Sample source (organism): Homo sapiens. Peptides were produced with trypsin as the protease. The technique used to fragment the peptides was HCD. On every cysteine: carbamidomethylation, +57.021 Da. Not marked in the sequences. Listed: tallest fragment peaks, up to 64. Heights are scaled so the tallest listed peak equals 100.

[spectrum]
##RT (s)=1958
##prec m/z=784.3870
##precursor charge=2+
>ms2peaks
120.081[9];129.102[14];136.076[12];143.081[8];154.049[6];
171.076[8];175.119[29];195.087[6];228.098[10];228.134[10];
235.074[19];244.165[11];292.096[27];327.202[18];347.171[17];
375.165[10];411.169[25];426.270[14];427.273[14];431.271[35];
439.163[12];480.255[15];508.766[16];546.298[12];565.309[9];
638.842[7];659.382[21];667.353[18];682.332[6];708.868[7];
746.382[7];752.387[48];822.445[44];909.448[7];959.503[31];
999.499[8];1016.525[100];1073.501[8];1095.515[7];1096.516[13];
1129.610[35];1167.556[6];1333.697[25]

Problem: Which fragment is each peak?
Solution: 175.119 [y1 +R], 431.271 [y3 +QK], 546.298 [y4 +D], 659.382 [y5 +L], 822.445 [y6 +Y], 959.503 [y7 +H], 480.255 [y7++], 1016.525 [y8 +G], 508.766 [y8++], 1129.610 [y9 +I], 565.309 [y9++], 638.842 [y10++ +F], 1333.697 [y11 +G], 667.353 [y11++], 235.074 [b2 +SM[Oxidation]], 292.096 [b3 +G], 439.163 [b4 +F], 999.499 [y8-NH3], 171.076 [b2-CH4SO], 228.098 [b3-CH4SO], 375.165 [b4-CH4SO], 682.332 [b7-CH4SO], 1073.501 [b10-CH4SO], 411.169 [a4], 752.387 [prec-CH4SO++], 195.087 [GH internal], 120.081 [immonium F], 136.076 [immonium Y]

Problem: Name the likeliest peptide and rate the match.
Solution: SM[Oxidation]GFIGHYLDQKR
Estimated confidence: 0.99

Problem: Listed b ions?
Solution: b2, b3 and b4.

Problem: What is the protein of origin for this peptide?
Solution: ATP-citrate synthase (ACLY, P53396), residues 1066 to 1078.